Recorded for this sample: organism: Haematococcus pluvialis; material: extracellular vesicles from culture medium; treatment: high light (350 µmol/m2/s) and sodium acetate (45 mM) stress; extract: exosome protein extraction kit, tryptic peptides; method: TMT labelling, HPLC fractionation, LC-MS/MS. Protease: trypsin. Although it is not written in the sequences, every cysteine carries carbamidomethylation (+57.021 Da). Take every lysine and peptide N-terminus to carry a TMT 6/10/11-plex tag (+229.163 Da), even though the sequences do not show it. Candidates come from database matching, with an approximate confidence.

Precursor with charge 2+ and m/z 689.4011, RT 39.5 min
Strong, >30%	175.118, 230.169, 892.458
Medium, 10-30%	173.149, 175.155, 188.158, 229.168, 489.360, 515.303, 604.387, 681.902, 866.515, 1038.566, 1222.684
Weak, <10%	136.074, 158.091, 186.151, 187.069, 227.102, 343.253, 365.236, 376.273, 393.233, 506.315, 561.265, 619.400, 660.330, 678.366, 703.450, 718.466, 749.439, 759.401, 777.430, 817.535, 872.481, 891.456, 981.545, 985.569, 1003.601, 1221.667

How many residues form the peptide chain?
10 amino acid residues.

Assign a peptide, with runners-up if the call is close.
YILVVGEAER
Probability: 99%
Alternatives: none

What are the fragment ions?
y1 (175.118), y5 (561.265), y6 (660.330), y7 (759.401), y8 (872.481), y9 (985.569), b1 (393.233), b2 (506.315), b3 (619.400), b4 (718.466), b5 (817.535), b7 (1003.601), y1-17 (158.091), a1 (365.236), immonium Y (136.074), tag ion (230.169)

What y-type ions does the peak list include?
y1, y5, y6, y7, y8 and y9.

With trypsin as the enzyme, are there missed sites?
No missed sites.

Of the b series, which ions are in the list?
b1, b2, b3, b4, b5 and b7.